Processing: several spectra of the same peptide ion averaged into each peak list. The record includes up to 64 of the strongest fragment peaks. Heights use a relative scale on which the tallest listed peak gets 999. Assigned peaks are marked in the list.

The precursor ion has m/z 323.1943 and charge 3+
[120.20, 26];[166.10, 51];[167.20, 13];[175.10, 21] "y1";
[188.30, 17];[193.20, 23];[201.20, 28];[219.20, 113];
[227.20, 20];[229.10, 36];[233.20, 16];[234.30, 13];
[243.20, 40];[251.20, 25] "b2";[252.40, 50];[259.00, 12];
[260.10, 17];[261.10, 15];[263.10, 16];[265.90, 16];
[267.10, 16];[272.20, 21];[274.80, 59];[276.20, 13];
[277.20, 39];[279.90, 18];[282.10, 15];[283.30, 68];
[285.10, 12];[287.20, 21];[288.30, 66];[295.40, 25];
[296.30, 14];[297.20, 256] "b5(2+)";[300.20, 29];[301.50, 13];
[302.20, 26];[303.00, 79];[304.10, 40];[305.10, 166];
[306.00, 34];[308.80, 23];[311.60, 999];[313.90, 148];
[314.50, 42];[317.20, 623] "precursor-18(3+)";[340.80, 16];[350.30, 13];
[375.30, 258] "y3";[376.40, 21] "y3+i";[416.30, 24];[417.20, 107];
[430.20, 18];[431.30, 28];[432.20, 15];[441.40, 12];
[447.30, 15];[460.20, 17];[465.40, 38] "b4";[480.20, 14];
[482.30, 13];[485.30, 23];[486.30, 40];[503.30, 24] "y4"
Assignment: LHTLQSLR - near certain, 99%
Modified residues: none
Formula: C42H74N14O12
Monoisotopic mass: 966.5611 Da
Intensity explained: 31%
Cleavages seen: 4 of 7
Protein match: Uncharacterized protein C13G7.11 (SPAC13G7.11, Q10275)
Order taken from the database: L1-H2, T3-L4, S6-L7

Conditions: The sample is from Schizosaccharomyces pombe. Peptide fragmentation: CID. Expect fragment mass errors of up to 0.5 m/z.